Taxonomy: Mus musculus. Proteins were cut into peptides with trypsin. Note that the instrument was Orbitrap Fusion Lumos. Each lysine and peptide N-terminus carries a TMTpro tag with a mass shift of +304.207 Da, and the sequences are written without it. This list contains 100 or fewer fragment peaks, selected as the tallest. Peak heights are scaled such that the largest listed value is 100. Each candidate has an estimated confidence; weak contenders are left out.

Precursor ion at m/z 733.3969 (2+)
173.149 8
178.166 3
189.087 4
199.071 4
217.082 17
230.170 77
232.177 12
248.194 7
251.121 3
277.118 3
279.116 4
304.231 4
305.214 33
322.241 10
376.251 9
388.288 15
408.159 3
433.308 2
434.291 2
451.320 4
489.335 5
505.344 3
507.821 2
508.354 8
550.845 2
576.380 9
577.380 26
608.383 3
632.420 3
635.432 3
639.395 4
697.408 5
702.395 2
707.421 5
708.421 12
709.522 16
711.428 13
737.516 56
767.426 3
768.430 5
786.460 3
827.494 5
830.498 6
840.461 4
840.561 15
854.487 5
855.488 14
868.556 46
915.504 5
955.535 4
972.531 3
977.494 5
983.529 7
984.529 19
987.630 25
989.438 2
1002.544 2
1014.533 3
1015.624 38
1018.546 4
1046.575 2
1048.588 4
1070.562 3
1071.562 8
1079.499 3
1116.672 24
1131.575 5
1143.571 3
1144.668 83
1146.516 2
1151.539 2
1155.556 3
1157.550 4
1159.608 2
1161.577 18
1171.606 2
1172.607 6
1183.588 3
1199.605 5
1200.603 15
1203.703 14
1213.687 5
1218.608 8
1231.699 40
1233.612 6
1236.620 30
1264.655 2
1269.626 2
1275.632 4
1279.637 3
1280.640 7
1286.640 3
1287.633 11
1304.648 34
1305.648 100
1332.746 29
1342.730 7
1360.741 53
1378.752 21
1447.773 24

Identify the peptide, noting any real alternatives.
KMFESES
Confidence: high, 95%
Could also be: none close

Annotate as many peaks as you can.
737.516 [b1]; 868.556 [b2]; 1015.624 [b3]; 1144.668 [b4]; 1231.699 [b5]; 1360.741 [b6]; 217.082 [y2-H2O]; 1213.687 [b5-H2O]; 1342.730 [b6-H2O]; 709.522 [a1]; 840.561 [a2]; 987.630 [a3]; 1116.672 [a4]; 1203.703 [a5]; 1332.746 [a6]; 408.159 [internal MFE]; 305.214 [cleaved tag]

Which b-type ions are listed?
b1, b2, b3, b4, b5 and b6.

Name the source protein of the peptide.
Troponin I, fast skeletal muscle (Tnni2, P13412), residues 176 to 182.